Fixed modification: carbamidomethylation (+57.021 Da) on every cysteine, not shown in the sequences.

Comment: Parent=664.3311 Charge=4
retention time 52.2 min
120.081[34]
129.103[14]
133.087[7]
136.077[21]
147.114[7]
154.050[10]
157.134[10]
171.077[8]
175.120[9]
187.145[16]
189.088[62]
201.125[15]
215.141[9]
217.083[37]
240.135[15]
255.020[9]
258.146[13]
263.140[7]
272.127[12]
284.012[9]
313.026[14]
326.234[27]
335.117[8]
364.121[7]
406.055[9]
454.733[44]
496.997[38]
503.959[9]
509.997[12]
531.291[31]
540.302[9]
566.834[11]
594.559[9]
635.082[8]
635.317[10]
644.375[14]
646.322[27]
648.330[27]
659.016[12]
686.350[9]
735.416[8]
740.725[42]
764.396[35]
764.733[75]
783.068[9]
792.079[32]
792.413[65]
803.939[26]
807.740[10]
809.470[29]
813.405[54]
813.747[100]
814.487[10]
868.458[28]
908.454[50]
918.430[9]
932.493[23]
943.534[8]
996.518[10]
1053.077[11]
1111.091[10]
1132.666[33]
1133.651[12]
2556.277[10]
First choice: SEM[Oxidation]ADLQQEHQREIEGLLENIR (confidence 99%)
Modifications: oxidation on M3
Formula: C109H180N34O41S
Monoisotopic mass: 2653.2766 Da
Mass error: +7.0 ppm
Intensity explained: 46%
Backbone bonds with an ion: 14 of 21
From protein: Kinesin-like protein KIF3A (KIF3A, Q9Y496)
Residues: 558-579
Taxon: Homo sapiens
Explained peaks:
  175.120 y1
  189.088 a2
  217.083 b2
  364.121 b3
  531.291 y4
  644.375 y5
  648.330 precursor-64^4+
  735.416 y12^2+
  740.725 y18^3+
  764.396 y19^3+
  764.733 y19^3+ iso1
  803.939 y13^2+
  813.405 y20^3+
  813.747 y20^3+ iso1
  814.487 y7
  868.458 y14^2+
  932.493 y15^2+
  943.534 y8
  996.518 y16^2+
  1053.077 y17^2+

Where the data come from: Origin (species): Homo sapiens. Protease used: trypsin. Precursor fragmentation: HCD.